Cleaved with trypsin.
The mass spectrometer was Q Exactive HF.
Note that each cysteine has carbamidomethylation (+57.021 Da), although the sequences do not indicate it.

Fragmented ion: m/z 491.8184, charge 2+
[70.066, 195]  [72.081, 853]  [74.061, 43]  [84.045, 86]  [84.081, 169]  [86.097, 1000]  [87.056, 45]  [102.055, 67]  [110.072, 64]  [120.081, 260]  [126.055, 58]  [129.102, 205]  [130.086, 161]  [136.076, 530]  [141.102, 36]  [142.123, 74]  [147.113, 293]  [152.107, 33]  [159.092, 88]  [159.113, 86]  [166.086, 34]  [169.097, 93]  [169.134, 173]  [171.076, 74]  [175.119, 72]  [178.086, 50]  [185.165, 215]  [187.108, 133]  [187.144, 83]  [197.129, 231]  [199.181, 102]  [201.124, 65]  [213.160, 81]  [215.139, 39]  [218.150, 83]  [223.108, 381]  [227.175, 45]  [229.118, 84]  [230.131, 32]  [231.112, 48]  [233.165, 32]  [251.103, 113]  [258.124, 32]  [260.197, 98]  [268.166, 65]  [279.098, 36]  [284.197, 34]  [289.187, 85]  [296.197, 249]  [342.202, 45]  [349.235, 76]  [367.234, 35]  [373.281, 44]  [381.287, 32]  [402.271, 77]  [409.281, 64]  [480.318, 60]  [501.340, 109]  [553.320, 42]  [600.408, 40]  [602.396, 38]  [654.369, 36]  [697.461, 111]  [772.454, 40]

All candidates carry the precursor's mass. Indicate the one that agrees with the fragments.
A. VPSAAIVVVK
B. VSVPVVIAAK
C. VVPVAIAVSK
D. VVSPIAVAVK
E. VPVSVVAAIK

B; VSVPVVIAAK.

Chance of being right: 99%
Fragment assignments: 70.066: P immonium, 72.081: V immonium, 84.081: K-NH3 immonium, 86.097: L/I immonium, 129.102: y1-H2O, 130.086: y1-NH3, 147.113: y1, 159.113: a2, 169.097: b2-H2O, 169.134: int. VP-CO, 185.165: int. VI-CO, 187.108: b2, 197.129: int. VP, 201.124: y2-NH3, 213.160: int. VI, 218.150: y2, 268.166: b3-H2O, 284.197: int. VIA, 289.187: y3, 296.197: int. VPV, 349.235: y7++, 402.271: y4, 409.281: int. PVVI, 480.318: int. PVVIA, 501.340: y5, 600.408: y6, 697.461: y7